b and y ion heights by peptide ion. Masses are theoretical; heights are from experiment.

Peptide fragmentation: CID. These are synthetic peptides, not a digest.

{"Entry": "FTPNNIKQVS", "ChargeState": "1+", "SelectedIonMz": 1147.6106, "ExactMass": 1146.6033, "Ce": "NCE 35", "mass": [461.272, 574.262, 687.346, 688.399, 815.441, 899.495, 943.500, 1042.568], "RelativeIntensity": [33, 10, 37, 53, 13, 100, 37, 87], "annotation": ["y4", "b5", "b6", "y6", "b7", "y8", "b8", "b9"]}

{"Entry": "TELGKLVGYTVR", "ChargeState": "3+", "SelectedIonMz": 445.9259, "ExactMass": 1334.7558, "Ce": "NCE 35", "mass": [231.098, 344.182, 371.229, 375.235, 496.798, 538.298, 553.340, 595.320, 617.861, 642.382, 694.388, 741.451], "RelativeIntensity": [15, 2, 2, 3, 10, 2, 100, 8, 4, 1, 1, 1], "annotation": ["b2", "b3", "b7^2+", "y3", "y9^2+", "y4", "y10^2+", "y5", "y11^2+", "b6", "y6", "b7"]}

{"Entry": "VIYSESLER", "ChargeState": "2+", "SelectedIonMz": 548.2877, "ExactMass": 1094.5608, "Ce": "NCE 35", "mass": [175.119, 213.160, 304.162, 376.223, 417.246, 442.211, 463.255, 498.753, 504.278, 592.298, 633.320, 679.330, 720.352, 792.414, 883.416, 921.456, 996.500], "RelativeIntensity": [1, 17, 3, 5, 3, 13, 3, 1, 10, 4, 7, 1, 18, 1, 100, 2, 1], "annotation": ["y1", "b2", "y2", "b3", "y3", "y7^2+", "b4", "y8^2+", "y4", "b5", "y5", "b6", "y6", "b7", "y7", "b8", "y8"]}

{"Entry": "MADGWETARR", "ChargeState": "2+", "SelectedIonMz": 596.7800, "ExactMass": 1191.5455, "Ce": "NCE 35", "mass": [175.119, 402.257, 438.228, 495.741, 503.305, 531.260, 561.213, 632.347, 690.255, 1018.441], "RelativeIntensity": [2, 1, 100, 6, 4, 2, 2, 1, 1, 6], "annotation": ["y1", "y3", "y7^2+", "y8^2+", "y4", "y9^2+", "b5", "y5", "b6", "b9"]}

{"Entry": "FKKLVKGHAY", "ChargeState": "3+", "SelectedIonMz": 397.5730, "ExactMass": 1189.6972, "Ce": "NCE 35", "mass": [182.081, 253.118, 337.685, 458.274, 469.800, 505.319, 522.322], "RelativeIntensity": [29, 14, 43, 43, 57, 100, 29], "annotation": ["y1", "y2", "y6^2+", "y8^2+", "b8^2+", "b9^2+", "y9^2+"]}

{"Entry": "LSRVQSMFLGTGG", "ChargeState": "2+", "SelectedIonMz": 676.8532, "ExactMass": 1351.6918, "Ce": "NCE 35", "mass": [234.108, 291.130, 336.195, 357.224, 401.716, 404.214, 456.293, 475.250, 531.792, 551.282, 560.303, 576.795, 584.352, 610.826, 620.311, 639.337, 682.323, 769.355, 802.424, 897.413, 949.492, 996.482, 1062.576, 1119.598, 1152.583, 1220.646], "RelativeIntensity": [5, 15, 2, 7, 2, 25, 11, 3, 10, 46, 18, 8, 48, 47, 32, 34, 1, 21, 62, 9, 69, 8, 100, 27, 2, 1], "annotation": ["y3", "y4", "b6^2+", "b3", "b7^2+", "y5", "b4", "b8^2+", "b9^2+", "y6", "b10^2+", "y11^2+", "b5", "b11^2+", "y12^2+", "b12^2+", "y7", "y8", "b7", "y9", "b8", "y10", "b9", "b10", "y11", "b11"]}

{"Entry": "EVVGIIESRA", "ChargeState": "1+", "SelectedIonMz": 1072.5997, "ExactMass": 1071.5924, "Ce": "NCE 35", "mass": [333.188, 385.208, 462.231, 498.292, 575.315, 611.376, 688.399, 740.419, 745.420, 827.451, 844.489, 943.557, 983.552], "RelativeIntensity": [33, 6, 4, 14, 6, 8, 5, 6, 15, 10, 9, 100, 98], "annotation": ["y3", "b4", "y4", "b5", "y5", "b6", "y6", "b7", "y7", "b8", "y8", "y9", "b9"]}

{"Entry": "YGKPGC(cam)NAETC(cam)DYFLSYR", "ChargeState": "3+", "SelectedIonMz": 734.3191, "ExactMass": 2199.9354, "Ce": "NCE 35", "mass": [223.624, 332.150, 338.182, 343.187, 349.187, 389.171, 425.214, 446.240, 482.232, 489.211, 503.261, 538.298, 539.735, 562.247, 612.771, 619.750, 663.292, 677.293, 685.367, 712.811, 758.795, 769.833, 777.335, 832.329, 848.430, 849.848, 888.871, 926.885, 932.387, 963.457, 977.415, 990.933, 1013.919, 1019.443, 1078.462, 1123.488, 1224.535, 1353.578], "RelativeIntensity": [2, 2, 13, 2, 15, 1, 66, 2, 2, 10, 2, 77, 36, 17, 23, 10, 9, 46, 100, 10, 7, 2, 7, 19, 62, 33, 21, 61, 9, 56, 28, 10, 2, 3, 10, 26, 27, 8], "annotation": ["b4^2+", "b6^2+", "y2", "y5^2+", "b3", "b7^2+", "y3", "b4", "y7^2+", "b9^2+", "b5", "y4", "b10^2+", "y8^2+", "y9^2+", "b11^2+", "b6", "y10^2+", "y5", "y11^2+", "b13^2+", "y12^2+", "b7", "b14^2+", "y6", "y13^2+", "b15^2+", "y15^2+", "b16^2+", "y7", "b9", "y16^2+", "b17^2+", "y17^2+", "b10", "y8", "y9", "y10"]}

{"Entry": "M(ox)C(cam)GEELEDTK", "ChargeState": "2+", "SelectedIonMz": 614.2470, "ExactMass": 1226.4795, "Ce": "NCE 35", "mass": [248.160, 308.073, 363.187, 365.095, 492.230, 494.137, 540.729, 605.314, 623.180, 734.357, 736.264, 863.399, 865.307, 920.421, 980.334, 1080.451, 1081.381], "RelativeIntensity": [25, 23, 29, 6, 31, 17, 4, 79, 4, 31, 10, 21, 12, 100, 44, 12, 8], "annotation": ["y2", "b2", "y3", "b3", "y4", "b4", "y9^2+", "y5", "b5", "y6", "b6", "y7", "b7", "y8", "b8", "y9", "b9"]}